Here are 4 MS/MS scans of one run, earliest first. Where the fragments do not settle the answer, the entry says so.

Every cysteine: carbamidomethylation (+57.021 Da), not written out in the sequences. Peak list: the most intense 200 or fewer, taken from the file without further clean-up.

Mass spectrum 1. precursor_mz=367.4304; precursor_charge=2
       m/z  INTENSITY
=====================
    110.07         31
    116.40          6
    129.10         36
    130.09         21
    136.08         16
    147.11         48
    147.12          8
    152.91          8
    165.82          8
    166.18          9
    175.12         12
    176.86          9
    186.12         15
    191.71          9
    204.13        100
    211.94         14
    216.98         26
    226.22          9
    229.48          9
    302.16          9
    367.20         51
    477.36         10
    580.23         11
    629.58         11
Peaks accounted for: none made
Interpretation: unidentified

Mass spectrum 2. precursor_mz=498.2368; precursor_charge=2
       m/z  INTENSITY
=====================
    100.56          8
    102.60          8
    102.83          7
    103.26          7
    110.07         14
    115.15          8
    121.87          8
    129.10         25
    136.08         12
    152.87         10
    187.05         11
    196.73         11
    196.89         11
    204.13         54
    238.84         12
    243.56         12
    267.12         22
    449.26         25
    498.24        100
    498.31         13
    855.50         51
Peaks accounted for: none made
Interpretation: no reliable match

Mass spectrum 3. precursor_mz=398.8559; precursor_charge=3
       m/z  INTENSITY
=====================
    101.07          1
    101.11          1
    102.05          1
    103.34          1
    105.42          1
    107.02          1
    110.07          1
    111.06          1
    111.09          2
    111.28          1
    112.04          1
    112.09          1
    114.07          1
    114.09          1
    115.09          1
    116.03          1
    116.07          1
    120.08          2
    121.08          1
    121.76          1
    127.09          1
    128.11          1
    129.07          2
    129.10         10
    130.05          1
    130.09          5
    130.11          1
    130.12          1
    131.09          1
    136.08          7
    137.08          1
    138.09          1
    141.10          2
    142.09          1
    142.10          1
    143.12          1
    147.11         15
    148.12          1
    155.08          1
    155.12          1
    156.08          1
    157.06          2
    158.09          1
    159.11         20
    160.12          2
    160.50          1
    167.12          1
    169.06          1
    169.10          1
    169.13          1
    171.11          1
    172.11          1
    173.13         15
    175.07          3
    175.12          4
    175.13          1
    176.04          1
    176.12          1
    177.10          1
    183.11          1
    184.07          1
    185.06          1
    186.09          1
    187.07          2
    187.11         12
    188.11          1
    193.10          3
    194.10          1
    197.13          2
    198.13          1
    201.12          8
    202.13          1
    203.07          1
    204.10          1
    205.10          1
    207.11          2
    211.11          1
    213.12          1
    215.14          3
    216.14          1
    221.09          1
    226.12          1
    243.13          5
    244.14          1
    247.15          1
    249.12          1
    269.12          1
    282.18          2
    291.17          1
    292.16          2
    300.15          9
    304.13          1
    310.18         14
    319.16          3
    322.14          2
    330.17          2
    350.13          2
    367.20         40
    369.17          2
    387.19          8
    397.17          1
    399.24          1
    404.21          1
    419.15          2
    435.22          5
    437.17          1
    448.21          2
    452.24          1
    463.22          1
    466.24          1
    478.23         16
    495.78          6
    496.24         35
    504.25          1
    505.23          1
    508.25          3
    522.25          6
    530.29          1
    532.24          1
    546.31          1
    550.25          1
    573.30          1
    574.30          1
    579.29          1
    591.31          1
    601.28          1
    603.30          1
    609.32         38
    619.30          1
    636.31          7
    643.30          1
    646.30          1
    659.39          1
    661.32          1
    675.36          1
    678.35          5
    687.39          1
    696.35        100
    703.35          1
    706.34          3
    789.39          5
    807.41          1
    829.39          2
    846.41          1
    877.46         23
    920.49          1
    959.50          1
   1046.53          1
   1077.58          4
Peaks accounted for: none made
Interpretation: not identified

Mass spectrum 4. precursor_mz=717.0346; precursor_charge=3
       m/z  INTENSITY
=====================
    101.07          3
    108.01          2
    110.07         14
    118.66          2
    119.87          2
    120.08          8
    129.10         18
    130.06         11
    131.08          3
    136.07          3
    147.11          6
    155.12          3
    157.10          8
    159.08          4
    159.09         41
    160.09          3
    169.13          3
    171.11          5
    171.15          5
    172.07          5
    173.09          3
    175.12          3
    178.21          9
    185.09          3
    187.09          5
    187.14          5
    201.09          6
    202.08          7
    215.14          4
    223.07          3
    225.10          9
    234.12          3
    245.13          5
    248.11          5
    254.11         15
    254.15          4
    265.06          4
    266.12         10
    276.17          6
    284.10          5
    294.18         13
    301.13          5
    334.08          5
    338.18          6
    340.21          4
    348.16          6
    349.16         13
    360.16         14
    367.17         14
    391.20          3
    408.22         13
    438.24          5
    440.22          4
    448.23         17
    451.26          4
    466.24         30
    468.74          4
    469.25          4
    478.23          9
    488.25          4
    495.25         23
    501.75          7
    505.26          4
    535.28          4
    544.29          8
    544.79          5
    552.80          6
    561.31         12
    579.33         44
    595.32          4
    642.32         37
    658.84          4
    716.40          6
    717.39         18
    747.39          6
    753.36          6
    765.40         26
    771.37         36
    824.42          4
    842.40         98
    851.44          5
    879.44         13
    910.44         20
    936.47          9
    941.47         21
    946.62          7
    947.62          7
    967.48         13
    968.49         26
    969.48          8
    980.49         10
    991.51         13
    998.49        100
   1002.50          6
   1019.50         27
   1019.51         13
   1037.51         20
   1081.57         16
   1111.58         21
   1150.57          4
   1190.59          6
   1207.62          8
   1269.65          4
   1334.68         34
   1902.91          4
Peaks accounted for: none made
Interpretation: unknown

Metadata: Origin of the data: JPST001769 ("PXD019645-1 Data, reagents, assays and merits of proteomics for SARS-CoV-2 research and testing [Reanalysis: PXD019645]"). Proteolysis: trypsin. Acquisition instrument: Orbitrap Fusion Lumos.